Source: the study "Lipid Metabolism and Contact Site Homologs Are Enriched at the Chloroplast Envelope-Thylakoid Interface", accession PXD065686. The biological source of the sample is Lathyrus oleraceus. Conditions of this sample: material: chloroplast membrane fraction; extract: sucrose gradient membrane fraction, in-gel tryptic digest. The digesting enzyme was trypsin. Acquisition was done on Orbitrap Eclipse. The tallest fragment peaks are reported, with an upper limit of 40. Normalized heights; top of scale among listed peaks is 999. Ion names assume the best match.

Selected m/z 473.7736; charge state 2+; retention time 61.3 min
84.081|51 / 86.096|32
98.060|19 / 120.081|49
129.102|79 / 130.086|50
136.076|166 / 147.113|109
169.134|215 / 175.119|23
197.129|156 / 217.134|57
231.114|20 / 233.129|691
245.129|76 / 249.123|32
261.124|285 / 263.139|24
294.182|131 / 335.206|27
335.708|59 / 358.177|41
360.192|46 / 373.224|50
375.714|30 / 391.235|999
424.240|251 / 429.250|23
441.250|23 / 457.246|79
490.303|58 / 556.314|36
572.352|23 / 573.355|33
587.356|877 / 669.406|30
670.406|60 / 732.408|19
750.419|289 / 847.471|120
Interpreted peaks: 391.24 -> y3, 587.36 -> y5, 233.13 -> PY-28 internal, 750.42 -> y6, 261.12 -> PY internal, 424.24 -> y7^2, 169.13 -> a2, 136.08 -> immonium Y, 197.13 -> b2, 294.18 -> y2, 847.47 -> y7, 147.11 -> y1, 129.10 -> y1-18, 457.25 -> b4, 245.13 -> PF internal, 490.30 -> y4, 217.13 -> PF-28 internal, 84.08 -> immonium K-17, 373.22 -> y3-18, 130.09 -> y1-17, 120.08 -> immonium F, 360.19 -> b3, 358.18 -> PYP internal, 556.31 -> b5, 375.71 -> y6^2, 429.25 -> a4, 441.25 -> PVPF internal
Plausible peptides:
* VPYPVPFK - 0.99
Mods: none | Mass error: +0.3 ppm | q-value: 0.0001 | From protein: Plastid-lipid-associated protein 12 (KIW84_066462, A0A9D5A8M4) | Organism: Pisum sativum | Precursor neutral mass: 945.533 Da